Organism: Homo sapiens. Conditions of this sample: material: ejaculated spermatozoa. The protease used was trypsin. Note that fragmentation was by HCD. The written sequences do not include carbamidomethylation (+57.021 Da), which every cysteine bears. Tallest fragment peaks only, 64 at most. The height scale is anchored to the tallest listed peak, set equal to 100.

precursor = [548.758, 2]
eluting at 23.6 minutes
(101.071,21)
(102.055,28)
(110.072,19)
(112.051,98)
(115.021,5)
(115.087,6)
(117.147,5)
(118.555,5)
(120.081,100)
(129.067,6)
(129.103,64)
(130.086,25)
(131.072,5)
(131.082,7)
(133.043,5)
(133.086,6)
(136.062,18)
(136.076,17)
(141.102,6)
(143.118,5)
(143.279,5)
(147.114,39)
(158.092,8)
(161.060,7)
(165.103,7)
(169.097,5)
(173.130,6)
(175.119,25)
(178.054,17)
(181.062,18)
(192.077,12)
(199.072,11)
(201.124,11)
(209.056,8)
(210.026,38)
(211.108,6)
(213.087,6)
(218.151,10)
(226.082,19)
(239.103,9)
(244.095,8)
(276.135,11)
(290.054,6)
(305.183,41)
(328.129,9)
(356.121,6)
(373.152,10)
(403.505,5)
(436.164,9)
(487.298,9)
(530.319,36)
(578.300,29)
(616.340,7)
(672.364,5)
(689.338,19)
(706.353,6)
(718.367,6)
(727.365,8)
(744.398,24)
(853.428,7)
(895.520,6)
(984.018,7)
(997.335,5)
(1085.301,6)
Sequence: ENFQCLSAK [very strong]
PTMs: only the fixed ones | Elemental formula: C46H73N13O16S | Explained intensity: 45% | Bond coverage: 6 of 8 | Protein match: NACHT domain- and WD repeat-containing protein 1 (NWD1, Q149M9) | Location: 1499-1507 | Residues whose order the peaks leave open: E1-N2, C5-L6
Fragment matches:
m/z 120.081: Imm-F
m/z 129.103: y1-18
m/z 305.183: y3
m/z 147.114: y1
m/z 578.300: y5
m/z 102.055: a1
m/z 130.086: y1-17
m/z 101.071: Imm-Q
m/z 689.338: y6-17
m/z 226.082: b2-18
m/z 201.124: y2-17
m/z 218.151: y2
m/z 373.152: b3-18
m/z 436.164: internal FQC
m/z 244.095: b2
m/z 853.428: y7
m/z 706.353: y6
m/z 133.043: Imm-C(cam)